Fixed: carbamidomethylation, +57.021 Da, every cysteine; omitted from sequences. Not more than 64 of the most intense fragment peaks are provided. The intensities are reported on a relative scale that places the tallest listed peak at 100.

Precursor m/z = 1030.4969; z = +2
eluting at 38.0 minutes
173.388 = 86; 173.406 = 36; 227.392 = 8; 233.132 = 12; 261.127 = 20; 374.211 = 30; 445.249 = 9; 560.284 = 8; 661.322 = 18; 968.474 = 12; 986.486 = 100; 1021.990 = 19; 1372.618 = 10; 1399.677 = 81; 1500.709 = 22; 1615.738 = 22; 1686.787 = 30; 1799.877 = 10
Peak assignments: y12 at 1399.677; y13 +T at 1500.709; y14 +D at 1615.738; y15 +A at 1686.787; y16 +L at 1799.877; b2 +M(ox)I at 261.127; b3 +L at 374.211; b4 +A at 445.249; b5 +D at 560.284; b6 +T at 661.322; a2 at 233.132; prec-17^2 at 1021.990
Candidate sequences: {"M(ox)ILADTPADEEQALEELR": 0.90}
Elemental formula: C86H142N22O34S | Monoisotopic mass: 2058.9780 Da | Precursor mass error: +0.6 ppm | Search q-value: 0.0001 | From protein: Pyruvate, phosphate dikinase (ppdK, A0A0D8FS54) | Measured neutral mass: 2058.979 Da | Order not shown by the fragments: M1-I2, P7-R18

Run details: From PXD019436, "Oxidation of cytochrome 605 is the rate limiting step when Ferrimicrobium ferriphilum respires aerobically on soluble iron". Sample species: Ferrimicrobium acidiphilum DSM 19497. Experimental condition: run type: fraction series; strain: DSM 19497; material: cells; fraction: basic reverse phase fraction 05. Digestion protease: trypsin. Instrument used: Orbitrap Fusion. Fragmentation used: HCD.